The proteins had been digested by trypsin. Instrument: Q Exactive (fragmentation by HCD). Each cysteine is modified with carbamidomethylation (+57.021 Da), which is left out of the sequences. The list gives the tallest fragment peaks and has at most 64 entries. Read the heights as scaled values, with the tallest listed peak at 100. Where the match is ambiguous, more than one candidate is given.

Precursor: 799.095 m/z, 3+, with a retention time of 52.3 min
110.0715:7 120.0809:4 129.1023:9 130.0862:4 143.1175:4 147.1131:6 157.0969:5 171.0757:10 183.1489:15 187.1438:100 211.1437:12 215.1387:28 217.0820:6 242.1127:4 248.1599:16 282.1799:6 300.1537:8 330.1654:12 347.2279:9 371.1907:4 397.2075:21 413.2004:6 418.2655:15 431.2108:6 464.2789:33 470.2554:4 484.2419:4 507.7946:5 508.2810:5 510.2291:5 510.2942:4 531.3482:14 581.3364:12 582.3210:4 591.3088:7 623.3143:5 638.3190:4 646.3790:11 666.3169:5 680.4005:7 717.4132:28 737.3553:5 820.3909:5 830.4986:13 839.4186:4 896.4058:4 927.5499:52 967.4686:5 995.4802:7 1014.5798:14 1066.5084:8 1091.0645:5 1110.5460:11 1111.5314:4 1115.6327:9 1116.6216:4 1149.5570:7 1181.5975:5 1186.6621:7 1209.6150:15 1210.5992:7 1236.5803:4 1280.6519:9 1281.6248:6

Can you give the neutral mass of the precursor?
Neutral mass: 2394.263 Da; formula: (m/z − 1.00728) × 3.

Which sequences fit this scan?
* TLDTLGVHTDGVATSPLADIAVTK - 99%

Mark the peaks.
{"a(2)": 187.1438, "y(9)": 927.5499, "y(9)++": 464.2789, "y(7)": 717.4132, "b(2)": 215.1387, "int(PLAD)": 397.2075, "y(2)": 248.1599, "int(PL-CO)": 183.1489, "b(12)": 1209.6150, "y(4)": 418.2655, "y(5)": 531.3482, "y(10)": 1014.5798, "y(8)": 830.4986, "b(3)": 330.1654, "int(PL)": 211.1437, "y(6)": 646.3790, "b(11)": 1110.5460, "y(1)-H2O": 129.1023, "b(13)": 1280.6519, "y(3)": 347.2279, "y(11)": 1115.6327, "int(LAD)": 300.1537, "y(12)": 1186.6621, "Imm-H": 110.0715, "int(DT)": 217.0820, "y(1)": 147.1131, "b(4)": 431.2108, "int(PLA)": 282.1799, "b(4)-H2O": 413.2004, "int(GV)": 157.0969, "y(22)++": 1091.0645, "y(10)++": 507.7946, "int(PLADI)": 510.2942, "int(ADIA)": 371.1907, "y(1)-NH3": 130.0862}

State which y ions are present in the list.
y1, y2, y3, y4, y5, y6, y7, y8, y9, y10, y11, y12 and y22.

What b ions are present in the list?
b2, b3, b4, b11, b12 and b13.

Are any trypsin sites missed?
None present.